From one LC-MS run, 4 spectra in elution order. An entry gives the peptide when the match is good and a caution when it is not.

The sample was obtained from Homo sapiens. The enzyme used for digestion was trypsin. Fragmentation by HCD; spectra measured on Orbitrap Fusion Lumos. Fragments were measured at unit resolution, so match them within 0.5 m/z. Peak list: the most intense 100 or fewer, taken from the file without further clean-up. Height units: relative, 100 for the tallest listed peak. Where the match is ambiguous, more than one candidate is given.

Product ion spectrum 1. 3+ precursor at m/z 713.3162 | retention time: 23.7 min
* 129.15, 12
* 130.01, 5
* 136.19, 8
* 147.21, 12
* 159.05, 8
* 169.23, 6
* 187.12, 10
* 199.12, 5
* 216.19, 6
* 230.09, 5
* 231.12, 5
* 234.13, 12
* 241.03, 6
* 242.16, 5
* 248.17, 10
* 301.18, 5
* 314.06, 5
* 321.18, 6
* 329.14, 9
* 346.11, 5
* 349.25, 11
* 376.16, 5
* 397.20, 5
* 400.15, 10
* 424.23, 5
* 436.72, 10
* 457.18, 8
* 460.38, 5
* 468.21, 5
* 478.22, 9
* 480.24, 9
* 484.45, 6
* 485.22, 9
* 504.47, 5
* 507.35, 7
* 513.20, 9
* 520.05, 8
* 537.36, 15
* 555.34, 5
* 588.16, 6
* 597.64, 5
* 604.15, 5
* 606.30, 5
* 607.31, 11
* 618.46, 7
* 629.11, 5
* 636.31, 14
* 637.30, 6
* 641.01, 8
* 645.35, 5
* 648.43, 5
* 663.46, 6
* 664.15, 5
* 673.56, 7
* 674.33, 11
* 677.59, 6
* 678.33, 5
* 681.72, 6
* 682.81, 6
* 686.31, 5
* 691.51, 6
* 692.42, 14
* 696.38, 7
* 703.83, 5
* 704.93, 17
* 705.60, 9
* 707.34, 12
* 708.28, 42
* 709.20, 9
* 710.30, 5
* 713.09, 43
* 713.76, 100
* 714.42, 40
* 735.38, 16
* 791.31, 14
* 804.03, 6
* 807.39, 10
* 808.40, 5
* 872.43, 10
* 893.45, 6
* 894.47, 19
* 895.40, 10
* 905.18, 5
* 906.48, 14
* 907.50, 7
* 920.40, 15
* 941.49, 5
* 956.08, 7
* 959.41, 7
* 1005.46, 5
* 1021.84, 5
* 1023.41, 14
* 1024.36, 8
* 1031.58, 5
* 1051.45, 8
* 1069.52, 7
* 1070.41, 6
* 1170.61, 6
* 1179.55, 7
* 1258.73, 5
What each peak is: 147.21 -> y1 | 234.13 -> y2 | 349.25 -> y3 | 478.22 -> y4 | 607.31 -> y5 | 708.28 -> y6 | 807.39 -> y7 | 894.47 -> y8 | 1023.41 -> y9 | 677.59 -> y12^2 | 329.14 -> b3 | 400.15 -> b4 | 513.20 -> b5 | 129.15 -> y1-18 | 216.19 -> y2-18 | 1005.46 -> y9-18 | 187.12 -> a2 | 301.18 -> a3 | 872.43 -> a9 | 485.22 -> b10-18^2 or a5 | 709.20 -> y6 iso1 | 808.40 -> y7 iso1 | 1024.36 -> y9 iso1
Ranking: {"VDNALQSGN(deam)SQESVTEQ(deam)DSK": "45%", "VDNALQSGNSQ(deam)ESVTEQ(deam)DSK": "40%", "VDNALQ(deam)SGNSQESVTEQ(deam)DSK": "10%"}

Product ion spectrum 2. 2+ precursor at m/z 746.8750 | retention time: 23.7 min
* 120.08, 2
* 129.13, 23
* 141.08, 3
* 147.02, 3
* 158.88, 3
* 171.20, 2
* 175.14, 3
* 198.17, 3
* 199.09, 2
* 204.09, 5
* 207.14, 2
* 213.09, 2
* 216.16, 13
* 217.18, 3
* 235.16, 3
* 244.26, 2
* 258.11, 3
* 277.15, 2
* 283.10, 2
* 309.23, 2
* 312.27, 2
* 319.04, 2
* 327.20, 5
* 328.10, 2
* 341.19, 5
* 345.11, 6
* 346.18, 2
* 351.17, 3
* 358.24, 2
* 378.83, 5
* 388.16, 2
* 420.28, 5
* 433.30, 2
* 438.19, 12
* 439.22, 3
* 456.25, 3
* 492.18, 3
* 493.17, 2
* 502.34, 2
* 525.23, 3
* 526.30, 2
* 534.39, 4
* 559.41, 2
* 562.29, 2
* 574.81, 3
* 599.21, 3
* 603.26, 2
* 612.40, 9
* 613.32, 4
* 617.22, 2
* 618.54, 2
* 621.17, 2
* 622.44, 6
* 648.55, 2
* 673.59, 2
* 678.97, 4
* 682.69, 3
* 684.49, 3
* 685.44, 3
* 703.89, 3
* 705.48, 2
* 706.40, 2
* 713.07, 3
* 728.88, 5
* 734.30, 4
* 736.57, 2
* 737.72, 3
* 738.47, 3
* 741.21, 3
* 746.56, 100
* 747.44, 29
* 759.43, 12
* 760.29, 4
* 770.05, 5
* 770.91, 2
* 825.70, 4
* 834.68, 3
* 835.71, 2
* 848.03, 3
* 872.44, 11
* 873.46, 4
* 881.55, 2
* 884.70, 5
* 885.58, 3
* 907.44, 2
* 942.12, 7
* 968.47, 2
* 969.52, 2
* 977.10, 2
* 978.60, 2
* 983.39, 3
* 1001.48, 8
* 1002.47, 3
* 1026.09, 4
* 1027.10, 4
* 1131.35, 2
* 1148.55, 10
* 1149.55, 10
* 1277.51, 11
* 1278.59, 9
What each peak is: 147.02 -> y1 | 204.09 -> y2 | 341.19 -> y3 | 438.19 -> y4 | 525.23 -> y5 | 612.40 -> y6 | 759.43 -> y7 | 872.44 -> y8 | 1001.48 -> y9 | 1148.55 -> y10 | 574.81 -> y10^2 | 1277.51 -> y11 | 216.16 -> b2 | 345.11 -> b3 | 492.18 -> b4 | 621.17 -> b5 | 734.30 -> b6 | 881.55 -> b7 | 968.47 -> b8 | 129.13 -> y1-18 | 198.17 -> b2-18 | 327.20 -> b3-18 | 603.26 -> b5-18 | 706.40 -> a6 | 737.72 -> prec-18^2 | 120.08 -> imm F | 439.22 -> y4 iso1 | 613.32 -> y6 iso1 | 760.29 -> y7 iso1 | 873.46 -> y8 iso1 | 1002.47 -> y9 iso1 | 1278.59 -> y11 iso1
Ranking: {"SKEFQ(deam)LFSSPHGK": "99%"}
Formula: C68H101N17O21; Monoisotopic mass: 1491.7358 Da; Precursor mass error: -0.2 ppm; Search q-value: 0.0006; Taxon: Homo sapiens

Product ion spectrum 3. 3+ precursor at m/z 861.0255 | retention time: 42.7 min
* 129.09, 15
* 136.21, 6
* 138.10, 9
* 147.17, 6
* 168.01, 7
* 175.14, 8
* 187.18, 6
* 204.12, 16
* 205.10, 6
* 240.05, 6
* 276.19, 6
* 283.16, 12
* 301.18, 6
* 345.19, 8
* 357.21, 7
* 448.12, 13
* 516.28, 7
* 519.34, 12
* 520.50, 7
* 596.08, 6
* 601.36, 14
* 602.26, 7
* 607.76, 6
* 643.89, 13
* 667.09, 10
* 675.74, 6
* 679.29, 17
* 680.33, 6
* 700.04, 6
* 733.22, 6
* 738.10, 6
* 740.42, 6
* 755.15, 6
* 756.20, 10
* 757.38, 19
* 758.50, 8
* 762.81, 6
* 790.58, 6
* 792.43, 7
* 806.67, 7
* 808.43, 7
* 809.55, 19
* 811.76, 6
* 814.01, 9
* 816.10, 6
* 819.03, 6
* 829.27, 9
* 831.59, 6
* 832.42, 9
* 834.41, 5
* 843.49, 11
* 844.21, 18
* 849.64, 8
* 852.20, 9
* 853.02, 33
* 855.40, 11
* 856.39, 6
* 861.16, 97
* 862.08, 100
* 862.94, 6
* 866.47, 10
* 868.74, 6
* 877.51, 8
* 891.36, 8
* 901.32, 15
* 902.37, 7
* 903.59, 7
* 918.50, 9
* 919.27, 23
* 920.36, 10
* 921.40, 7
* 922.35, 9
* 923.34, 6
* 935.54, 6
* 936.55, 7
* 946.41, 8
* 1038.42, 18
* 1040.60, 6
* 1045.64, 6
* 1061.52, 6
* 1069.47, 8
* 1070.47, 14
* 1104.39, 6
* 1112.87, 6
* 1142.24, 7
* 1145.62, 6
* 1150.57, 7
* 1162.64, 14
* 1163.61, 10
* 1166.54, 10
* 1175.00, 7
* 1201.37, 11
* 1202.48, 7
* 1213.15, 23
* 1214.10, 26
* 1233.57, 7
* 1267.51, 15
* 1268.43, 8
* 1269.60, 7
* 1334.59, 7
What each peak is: 147.17 -> y1 | 276.19 -> y2 | 448.12 -> y4 | 519.34 -> y5 | 679.29 -> y6 | 792.43 -> y7 | 923.34 -> y8 | 1038.42 -> y9 | 1166.54 -> y10 | 1267.51 -> y11 | 755.15 -> y13^2 | 756.20 -> b6 | 919.27 -> b7 | 1201.37 -> b10 | 601.36 -> b10^2 | 129.09 -> y1-18 | 901.32 -> b7-18 | 855.40 -> prec-18^3 | 680.33 -> y6 iso1 | 902.37 -> b7-18 iso1 | 920.36 -> b7 iso1 | 1202.48 -> b10 iso1 | 1268.43 -> y11 iso1
Ranking: {"EEC(cam)EHAYPGQITQN(deam)MLC(cam)AGDEK": "90%", "EEC(cam)EHAYPGQITQ(deam)NMLC(cam)AGDEK": "10%"}
Formula: C105H161N29O41S3; Monoisotopic mass: 2580.0567 Da; Precursor mass error: -0.8 ppm; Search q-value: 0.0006; Taxon: Homo sapiens

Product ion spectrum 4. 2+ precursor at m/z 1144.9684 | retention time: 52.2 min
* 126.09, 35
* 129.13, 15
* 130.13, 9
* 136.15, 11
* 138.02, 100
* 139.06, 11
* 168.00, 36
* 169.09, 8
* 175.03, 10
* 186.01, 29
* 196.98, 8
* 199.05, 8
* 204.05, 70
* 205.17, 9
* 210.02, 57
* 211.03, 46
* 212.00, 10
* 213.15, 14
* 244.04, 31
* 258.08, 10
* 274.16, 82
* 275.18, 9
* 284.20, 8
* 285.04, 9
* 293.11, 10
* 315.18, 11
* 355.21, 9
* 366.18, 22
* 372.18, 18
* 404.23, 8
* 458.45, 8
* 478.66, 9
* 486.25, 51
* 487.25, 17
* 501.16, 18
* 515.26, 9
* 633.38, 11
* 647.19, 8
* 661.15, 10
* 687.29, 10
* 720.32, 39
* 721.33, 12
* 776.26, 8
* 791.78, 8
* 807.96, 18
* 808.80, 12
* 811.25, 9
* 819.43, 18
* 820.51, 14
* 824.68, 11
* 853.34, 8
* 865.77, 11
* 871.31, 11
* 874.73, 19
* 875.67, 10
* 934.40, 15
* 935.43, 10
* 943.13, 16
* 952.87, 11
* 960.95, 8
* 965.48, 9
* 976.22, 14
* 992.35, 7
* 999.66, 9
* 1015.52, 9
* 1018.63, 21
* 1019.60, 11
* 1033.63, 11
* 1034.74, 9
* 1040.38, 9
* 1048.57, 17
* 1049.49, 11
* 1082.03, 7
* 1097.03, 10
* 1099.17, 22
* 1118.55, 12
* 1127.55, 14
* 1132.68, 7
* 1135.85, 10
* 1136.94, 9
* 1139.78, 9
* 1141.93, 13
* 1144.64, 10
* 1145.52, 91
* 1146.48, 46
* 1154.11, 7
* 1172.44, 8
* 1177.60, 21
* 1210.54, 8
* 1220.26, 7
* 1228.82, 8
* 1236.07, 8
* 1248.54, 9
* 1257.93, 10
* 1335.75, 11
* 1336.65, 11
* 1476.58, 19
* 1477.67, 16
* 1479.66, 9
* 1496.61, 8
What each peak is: 175.03 -> y1 | 274.16 -> y2 | 486.25 -> y4 | 633.38 -> y5 | 720.32 -> y6 | 819.43 -> y7 | 934.40 -> y8 | 1049.49 -> y9 | 1496.61 -> y13 | 244.04 -> b2 | 315.18 -> b3 | 372.18 -> b4 | 501.16 -> b5 | 1040.38 -> b9 | 647.19 -> b6-17 | 776.26 -> b7-17 | 1135.85 -> prec-18^2 | 136.15 -> imm Y | 487.25 -> y4 iso1 | 721.33 -> y6 iso1 | 935.43 -> y8 iso1
Ranking: {"DQAGEYEC(cam)SAEN(deam)DVSFPDVR": "30%", "DQAGEYEC(cam)SAENDVSFPDVR selected as M+1": "5%"}